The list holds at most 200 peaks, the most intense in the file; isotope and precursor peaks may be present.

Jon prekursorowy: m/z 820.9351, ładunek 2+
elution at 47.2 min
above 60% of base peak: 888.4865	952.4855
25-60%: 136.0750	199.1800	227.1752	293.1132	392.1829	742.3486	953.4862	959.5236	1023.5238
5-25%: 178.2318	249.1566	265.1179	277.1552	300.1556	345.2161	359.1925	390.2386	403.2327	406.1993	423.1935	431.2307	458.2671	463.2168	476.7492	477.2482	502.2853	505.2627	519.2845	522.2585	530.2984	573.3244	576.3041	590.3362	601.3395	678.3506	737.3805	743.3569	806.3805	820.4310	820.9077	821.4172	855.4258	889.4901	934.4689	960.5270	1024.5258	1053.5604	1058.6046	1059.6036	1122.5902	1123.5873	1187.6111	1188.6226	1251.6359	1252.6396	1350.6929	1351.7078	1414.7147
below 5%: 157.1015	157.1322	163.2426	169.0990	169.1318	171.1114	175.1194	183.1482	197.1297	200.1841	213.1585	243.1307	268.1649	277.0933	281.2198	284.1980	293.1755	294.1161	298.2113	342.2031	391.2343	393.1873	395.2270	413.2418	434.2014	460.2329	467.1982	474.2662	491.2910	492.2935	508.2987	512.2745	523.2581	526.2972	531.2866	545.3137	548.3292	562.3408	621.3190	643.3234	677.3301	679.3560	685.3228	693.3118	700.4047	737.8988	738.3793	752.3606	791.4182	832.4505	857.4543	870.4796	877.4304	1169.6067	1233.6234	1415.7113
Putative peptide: LLYEVAPIGYVM[Oxidation]EK
Confidence: confident, 99%
Elemental formula: C77H121N15O22S | Calculated monoisotopic mass: 1639.8531 Da | Precursor mass error: +1.5 ppm | Explained intensity: 73% | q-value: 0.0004 | Neutral mass: 1639.856 Da | Residues the ladder does not order: M12-K14
Peak annotations:
* 952.4855 = y8
* 888.4865 = y8-CH4SO
* 1023.5238 = y9
* 293.1132 = YE internal
* 199.1800 = a2
* 959.5236 = y9-CH4SO
* 227.1752 = b2
* 953.4862 = y8 iso1
* 136.0750 = Y immonium
* 742.3486 = y6
* 392.1829 = YEV internal
* 889.4901 = y8-CH4SO iso1
* 1024.5258 = y9 iso1
* 423.1935 = y3
* 1122.5902 = y10
* 960.5270 = y9-CH4SO iso1
* 519.2845 = b4
* 678.3506 = y6-CH4SO
* 406.1993 = LYE internal
* 522.2585 = y4
* 390.2386 = b3
* 265.1179 = YE-CO internal
* 431.2307 = PIGY internal
* 1251.6359 = y11
* 277.1552 = LY internal
* 1252.6396 = y11 iso1
* 1350.6929 = y12-CH4SO
* 1414.7147 = y12
* 743.3569 = y6 iso1
* 530.2984 = PIGYV internal
* 1123.5873 = y10 iso1
* 855.4258 = y7
* 934.4689 = y8-H2O
* 476.7492 = y8 2+
* 359.1925 = y3-CH4SO
* 300.1556 = EVA internal
* 1351.7078 = y12-CH4SO iso1
* 679.3560 = y6-CH4SO iso1
* 685.3228 = y5
* 491.2910 = a4
* 268.1649 = VAP internal
* 200.1841 = a2 iso1
* 1415.7113 = y12 iso1
* 393.1873 = YEV internal iso1
* 294.1161 = YE internal iso1
* 1233.6234 = y11-H2O
* 467.1982 = GYVM[Oxidation] internal
* 523.2581 = y4 iso1
* 492.2935 = a4 iso1
* 512.2745 = y9 2+
* 169.0990 = AP internal

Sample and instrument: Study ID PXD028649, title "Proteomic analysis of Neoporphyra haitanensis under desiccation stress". Taxon: Pyropia haitanensis. The sample: material: thalli; treatment: desiccation to 5% relative water content. Enzymatic digestion was performed using trypsin. Peptides were fragmented with HCD and the spectra were recorded on Orbitrap Fusion Lumos.